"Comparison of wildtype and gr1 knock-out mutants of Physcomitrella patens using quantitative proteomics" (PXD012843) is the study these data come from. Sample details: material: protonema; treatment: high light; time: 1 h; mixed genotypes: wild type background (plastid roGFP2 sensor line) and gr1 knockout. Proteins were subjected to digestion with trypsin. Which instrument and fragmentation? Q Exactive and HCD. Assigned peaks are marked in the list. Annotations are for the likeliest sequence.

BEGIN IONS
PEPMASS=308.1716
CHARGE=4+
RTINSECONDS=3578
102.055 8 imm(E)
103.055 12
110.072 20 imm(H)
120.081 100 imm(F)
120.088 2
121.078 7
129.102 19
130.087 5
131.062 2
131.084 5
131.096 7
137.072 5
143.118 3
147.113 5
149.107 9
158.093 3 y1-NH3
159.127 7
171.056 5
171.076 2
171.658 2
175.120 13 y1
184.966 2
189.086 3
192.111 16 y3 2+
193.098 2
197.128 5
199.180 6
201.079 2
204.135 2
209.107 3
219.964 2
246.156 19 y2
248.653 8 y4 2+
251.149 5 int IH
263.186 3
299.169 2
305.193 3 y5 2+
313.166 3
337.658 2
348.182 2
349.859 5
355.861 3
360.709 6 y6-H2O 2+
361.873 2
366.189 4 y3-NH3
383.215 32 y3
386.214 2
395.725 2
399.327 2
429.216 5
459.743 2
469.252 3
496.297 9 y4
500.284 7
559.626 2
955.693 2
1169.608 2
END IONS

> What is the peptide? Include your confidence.
FKESELIHAR
Match confidence: 0.99

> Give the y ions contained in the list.
y1, y2, y3, y4 and y5.

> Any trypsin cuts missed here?
Yes; the enzyme missed 1, after K2.

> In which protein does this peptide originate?
Chlorophyll a-b binding protein, chloroplastic (LOC112290678, A0A2K1JLZ3), residues 86 to 95 (not unique: other genes encoding it, 3).